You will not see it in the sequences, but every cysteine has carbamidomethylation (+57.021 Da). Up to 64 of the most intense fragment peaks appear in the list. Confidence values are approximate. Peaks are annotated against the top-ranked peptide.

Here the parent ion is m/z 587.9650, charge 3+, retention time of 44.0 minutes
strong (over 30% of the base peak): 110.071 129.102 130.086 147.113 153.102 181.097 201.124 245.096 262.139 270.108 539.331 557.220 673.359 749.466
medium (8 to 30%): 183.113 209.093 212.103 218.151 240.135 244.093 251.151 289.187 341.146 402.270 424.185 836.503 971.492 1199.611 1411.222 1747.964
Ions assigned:
147.11 → y(1)
218.15 → y(2)
289.19 → y(3)
402.27 → y(4)
539.33 → y(5)
749.47 → y(7)
836.50 → y(8)
270.11 → b(3)
341.15 → b(4)
557.22 → b(6)
129.10 → y(1)-H2O
130.09 → y(1)-NH3
201.12 → y(2)-NH3
424.19 → b(5)-H2O
212.10 → internal PN
244.09 → internal GDA
251.15 → internal LH
110.07 → immonium H
Match: PGDATDPNGTSPLHLAAK, probability 99%
Molecular formula: C75H120N22O27
Mass error: +2.2 ppm
Backbone bonds with an ion: 10 of 17
Protein match: Caskin-1 (CASKIN1, Q8WXD9)

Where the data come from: Origin (species): Homo sapiens. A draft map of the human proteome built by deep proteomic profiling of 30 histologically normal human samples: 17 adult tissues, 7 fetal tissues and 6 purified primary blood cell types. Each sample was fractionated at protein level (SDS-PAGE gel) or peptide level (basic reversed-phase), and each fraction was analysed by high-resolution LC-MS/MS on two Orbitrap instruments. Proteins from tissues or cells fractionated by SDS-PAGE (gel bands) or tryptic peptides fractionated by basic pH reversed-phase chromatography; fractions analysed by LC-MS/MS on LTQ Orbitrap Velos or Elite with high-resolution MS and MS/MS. The sample: clinical group: histologically normal; time: adult; material: frontal cortex; extract: SDS-PAGE gel protein fractionation; method: gel fractionation, LTQ Orbitrap Elite; fraction: 04. Cleavage enzyme: trypsin. Dissociation method: HCD.